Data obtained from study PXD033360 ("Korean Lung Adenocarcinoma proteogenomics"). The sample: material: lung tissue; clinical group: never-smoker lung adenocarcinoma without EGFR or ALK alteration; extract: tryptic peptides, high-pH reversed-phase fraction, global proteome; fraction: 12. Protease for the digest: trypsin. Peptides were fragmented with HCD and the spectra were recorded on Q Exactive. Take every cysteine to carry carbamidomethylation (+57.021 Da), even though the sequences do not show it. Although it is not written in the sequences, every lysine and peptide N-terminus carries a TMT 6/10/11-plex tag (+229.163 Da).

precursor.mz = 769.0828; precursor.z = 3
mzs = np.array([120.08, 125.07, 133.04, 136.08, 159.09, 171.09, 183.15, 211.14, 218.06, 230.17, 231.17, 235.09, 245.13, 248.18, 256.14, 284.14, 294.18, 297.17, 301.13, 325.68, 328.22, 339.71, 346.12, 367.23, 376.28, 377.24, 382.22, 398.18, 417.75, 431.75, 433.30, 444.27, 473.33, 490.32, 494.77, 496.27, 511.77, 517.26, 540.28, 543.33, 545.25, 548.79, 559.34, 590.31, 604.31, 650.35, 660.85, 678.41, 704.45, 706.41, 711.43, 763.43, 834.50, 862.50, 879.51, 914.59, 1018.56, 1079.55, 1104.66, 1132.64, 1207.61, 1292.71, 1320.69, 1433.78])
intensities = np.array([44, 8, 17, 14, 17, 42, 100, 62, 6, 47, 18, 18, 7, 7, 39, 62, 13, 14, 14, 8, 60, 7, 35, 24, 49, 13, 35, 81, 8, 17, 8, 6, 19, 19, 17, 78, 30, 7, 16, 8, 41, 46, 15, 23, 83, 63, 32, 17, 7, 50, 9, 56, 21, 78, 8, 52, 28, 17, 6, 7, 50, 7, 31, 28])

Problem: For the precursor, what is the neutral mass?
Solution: 2304.227 Da [(m/z − 1.00728) × 3].

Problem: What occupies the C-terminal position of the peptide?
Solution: Valine, i.e. V.

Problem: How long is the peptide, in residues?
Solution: It has 18 residues.

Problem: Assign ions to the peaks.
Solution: Imm-F 120.08, Imm-C(cam) 133.04, Imm-W 159.09, int(PI-CO) 183.15, int(PI) 211.14, int(CG) 218.06, cleaved tag 230.17, y2 231.17, int(FP) 245.13, int(PW-CO) 256.14, int(PW) 284.14, b3++ 297.17, int(WN) 301.13, y3 328.22, int(CGQ) 346.12, b1 367.23, b5++ 382.22, int(PWN) 398.18, b6++ 431.75, b2 496.27, b7++ 511.77, b8++ 540.28, int(PWNF) 545.25, b9++ 604.31, b10++ 660.85, a4 678.41, b4 706.41, b5 763.43, a6 834.50, b6 862.50, b8 1079.55, b9 1207.61, a10 1292.71, b10 1320.69, b11 1433.78

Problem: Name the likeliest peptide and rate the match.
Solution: HEPIGVCGQIIPWNFPLV (firm, 99%)